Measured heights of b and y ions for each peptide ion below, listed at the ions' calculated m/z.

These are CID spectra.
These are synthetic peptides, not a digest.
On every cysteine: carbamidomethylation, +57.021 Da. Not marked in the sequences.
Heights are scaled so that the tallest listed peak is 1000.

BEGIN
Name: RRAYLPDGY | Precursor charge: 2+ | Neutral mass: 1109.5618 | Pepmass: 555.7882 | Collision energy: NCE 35
          Peak m/z relative abundance         Annotation
           330.701                 10               b5++
           379.227                 20               b6++
           436.741               1000               b7++
           451.182                 60                 y4
           465.251                 30               b8++
           547.310                 40                 b4
           660.394                 20                 b5
END

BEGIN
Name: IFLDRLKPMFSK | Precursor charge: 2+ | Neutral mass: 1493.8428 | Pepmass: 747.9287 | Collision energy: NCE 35
          Peak m/z relative abundance         Annotation
           234.145                 48                 y2
           261.160                 60                 b2
           381.213                108                 y3
           489.271                 48                 b4
           503.797                169               y8++
           512.254                 24                 y4
           557.826                 24               b9++
           561.310                 24               y9++
           609.307                783                 y5
           617.852                 60              y10++
           631.360                 72              b10++
           645.372                 96                 b5
           674.876                169              b11++
           691.387                 84              y11++
           737.401                 60                 y6
           758.456                 72                 b6
           850.486                 36                 y7
           886.551               1000                 b7
           983.604                 12                 b8
          1006.587                 96                 y8
          1114.644                120                 b9
          1121.614                 36                 y9
          1234.698                 48                y10
          1261.713                120                b10
          1348.745                 24                b11
END

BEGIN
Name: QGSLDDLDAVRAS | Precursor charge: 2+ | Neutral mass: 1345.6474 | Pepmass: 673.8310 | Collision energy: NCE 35
          Peak m/z relative abundance         Annotation
           273.119                 30                 b3
           333.188                990                 y3
           386.203                 40                 b4
           423.719                 20               y8++
           432.257                380                 y4
           481.233                 30               y9++
           501.230                140                 b5
           503.294                650                 y5
           537.775                 30              y10++
           581.291                160              y11++
           585.791                290              b11++
           609.802                110              y12++
           616.257                140                 b6
           618.321               1000                 y6
           621.310                660              b12++
           729.341                 50                 b7
           731.405                470                 y7
           844.368                140                 b8
           846.432                690                 y8
           915.405                 60                 b9
           961.458                500                 y9
          1014.474                260                b10
          1074.543                140                y10
          1161.575                120                y11
          1170.575                 10                b11
          1218.596                 30                y12
END

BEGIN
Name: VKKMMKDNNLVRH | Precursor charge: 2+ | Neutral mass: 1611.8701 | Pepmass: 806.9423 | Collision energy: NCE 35
          Peak m/z relative abundance         Annotation
           228.171                 15                 b2
           312.178                 77                 y2
           356.266                 62                 b3
           411.246                 62                 y3
           487.306                 77                 b4
           524.330                 31                 y4
           618.347                123                 b5
           629.313                 77              y10++
           638.373                 31                 y5
           693.361                738              y11++
           729.408               1000              b12++
           746.442                215                 b6
           752.416                584                 y6
           757.408                154              y12++
           861.469                231                 b7
           867.443                354                 y7
           975.511                 31                 b8
           995.538                261                 y8
          1089.554                 31                 b9
          1126.579                308                 y9
          1202.638                 62                b10
          1257.619                261                y10
          1301.707                154                b11
          1385.714                 62                y11
          1457.808                 92                b12
END

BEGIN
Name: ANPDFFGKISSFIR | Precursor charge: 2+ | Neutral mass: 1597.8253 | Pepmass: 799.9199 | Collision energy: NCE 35
          Peak m/z relative abundance         Annotation
           439.214                 20               b8++
           522.303                 40                 y4
           527.806                 30               y9++
           545.235                 20                 b5
           601.340                120              y10++
           609.336                130                 y5
           658.854                 10              y11++
           692.304                 60                 b6
           707.380               1000              y12++
           722.420                130                 y6
           749.325                 10                 b7
           764.401                 40              y13++
           850.515                 40                 y7
           907.536                160                 y8
           990.504                 50                 b9
          1054.604                130                 y9
          1077.536                 10                b10
          1201.673                 60                y10
          1413.753                 40                y12
          1424.721                 10                b13
END

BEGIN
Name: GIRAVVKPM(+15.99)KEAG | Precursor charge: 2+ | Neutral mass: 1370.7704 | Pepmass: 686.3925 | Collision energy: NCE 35
          Peak m/z relative abundance         Annotation
           497.319                125                 b5
           548.837                625              b10++
           596.388                312                 b6
           613.358                500              b11++
           648.302               1000                 y6
           657.882                125              y12++
           724.483                875                 b7
           776.397                125                 y7
END

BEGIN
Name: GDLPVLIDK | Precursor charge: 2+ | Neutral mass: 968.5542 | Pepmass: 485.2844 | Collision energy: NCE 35
          Peak m/z relative abundance         Annotation
           147.113                 10                 y1
           173.056                 20                 b2
           262.140                210                 y2
           286.140                300                 b3
           342.718                 80               y6++
           375.224                 50                 y3
           383.193                 20                 b4
           399.260                230               y7++
           587.376                 60                 y5
           595.345                 40                 b6
           684.429               1000                 y6
           708.429                180                 b7
           797.513                 70                 y7
           823.456                 20                 b8
END

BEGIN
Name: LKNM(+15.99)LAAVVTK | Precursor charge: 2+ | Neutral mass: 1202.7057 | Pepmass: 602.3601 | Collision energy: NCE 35
          Peak m/z relative abundance         Annotation
           242.186                150                 b2
           248.160                130                 y2
           344.197                 30               b6++
           347.229                120                 y3
           356.229                 50                 b3
           424.749                 10               y8++
           429.249                 20               b8++
           446.297                 90                 y4
           478.784                 20               b9++
           481.771                 60               y9++
           503.265                 30                 b4
           517.334                110                 y5
           529.307                 50              b10++
           545.818                280              y10++
           588.372                170                 y6
           616.349                 50                 b5
           687.386                 50                 b6
           701.456                130                 y7
           758.423                 60                 b7
           848.491                130                 y8
           857.491                170                 b8
           956.560                220                 b9
           962.534               1000                 y9
          1057.607                110                b10
END